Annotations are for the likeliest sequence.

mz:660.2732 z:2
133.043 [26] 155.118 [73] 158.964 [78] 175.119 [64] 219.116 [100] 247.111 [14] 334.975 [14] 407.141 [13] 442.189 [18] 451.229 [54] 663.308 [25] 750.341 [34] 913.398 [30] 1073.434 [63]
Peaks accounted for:
133.043 → imm C(cam)
175.119 → y(1)
219.116 → a(2)
247.111 → b(2)
407.141 → b(3)
451.229 → y(3)
663.308 → y(5)
750.341 → y(6)
913.398 → y(7)
1073.434 → y(8)
Assignment: M(ox)VC(cam)YSPDFER (prob. 0.99)
Molecular formula: C56H82N14O19S2
Calculated monoisotopic mass: 1318.5322 Da
Cleavages seen: 6 of 9
Specificity: one end was not made by the enzyme

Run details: Organism of origin: Rattus norvegicus. Experimental condition: method: nanoLC-MS/MS, data-dependent acquisition, label-free. Proteins were digested with trypsin.